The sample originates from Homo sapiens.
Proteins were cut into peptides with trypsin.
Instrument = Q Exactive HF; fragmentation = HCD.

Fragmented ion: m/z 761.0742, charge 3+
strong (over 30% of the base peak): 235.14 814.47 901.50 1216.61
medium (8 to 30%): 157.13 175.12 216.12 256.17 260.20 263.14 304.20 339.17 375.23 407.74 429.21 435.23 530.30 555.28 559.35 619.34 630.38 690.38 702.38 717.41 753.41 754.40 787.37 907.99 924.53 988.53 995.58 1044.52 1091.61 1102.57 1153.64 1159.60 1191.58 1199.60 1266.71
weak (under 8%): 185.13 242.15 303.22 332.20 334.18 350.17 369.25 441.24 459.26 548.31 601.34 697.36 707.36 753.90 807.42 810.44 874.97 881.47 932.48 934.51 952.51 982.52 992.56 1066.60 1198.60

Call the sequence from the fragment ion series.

The precursor has m/z 761.0742 and charge 3+, which gives a neutral mass of 2280.201 Da.

y series read C-terminus first; origin at water plus a proton (19.018):
y2 260.20: +241.18 = perhaps K + L/I (order unknown)
y3 375.23: +115.03 = D
y 559.35: +184.12 = perhaps A + L/I (order unknown)
y 630.38: +71.03 = A
y 717.41: +87.03 = S
y 814.47: +97.06 = P
y 901.50: +87.03 = S
y 988.53: +87.03 = S
y 1102.57: +114.04 = N
y 1159.60: +57.03 = G
y 1216.61: +57.01 = G
From the last y ion to the intact peptide (MH+): 1064.60 = a gap, left open

Stepping through the b ions from the N-terminus, beginning from a proton (1.007):
b2 263.14: +262.13 = perhaps V + Y (order unknown)
b3 334.18: +71.04 = A
b 697.36: +363.18 = a gap, left open
b 810.44: +113.08 = L/I
b 881.47: +71.03 = A
b 952.51: +71.04 = A

Across the two ladders, b 952.51 to the complement of y 1216.61: 113.10 = L/I

Reading, N- to C-terminus: [262.13 Da]A[363.18 Da]LAALGGNSSPSA[184.12 Da]D[241.18 Da] (unresolved stretches are given as masses). Read L as L or I.

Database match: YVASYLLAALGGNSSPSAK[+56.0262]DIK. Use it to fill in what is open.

The gap of 262.13 is YV, calculated 262.132.
The gap of 363.18 is SYL, calculated 363.179.
The gap of 184.12 is K[+56.0262], calculated 184.121.
The gap of 241.18 is IK, calculated 241.179.
Total: 2280.200 Da calculated, 2280.201 Da from the precursor.

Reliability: 0.90
Peak identities:
| m/z | ion |
|---|---|
| 157.13 | int(LA-28) |
| 185.13 | int(LA) |
| 235.14 | a2 |
| 242.15 | int(ALG) |
| 256.17 | int(AK[+56.0262]) |
| 260.20 | y2 |
| 263.14 | b2 |
| 334.18 | b3 |
| 369.25 | int(LLAA) |
| 375.23 | y3 |
| 407.74 | y7(2+) |
| 435.23 | int(ASYL) |
| 555.28 | int(PSAK[+56.0262]D) |
| 559.35 | y4 |
| 630.38 | y5 |
| 697.36 | b6 |
| 717.41 | y6 |
| 810.44 | b7 |
| 814.47 | y7 |
| 881.47 | b8 |
| 901.50 | y8 |
| 934.51 | b9-18 |
| 952.51 | b9 |
| 988.53 | y9 |
| 1102.57 | y10 |
| 1159.60 | y11 |
| 1198.60 | y12-18 |
| 1199.60 | y12-17 |
| 1216.61 | y12 |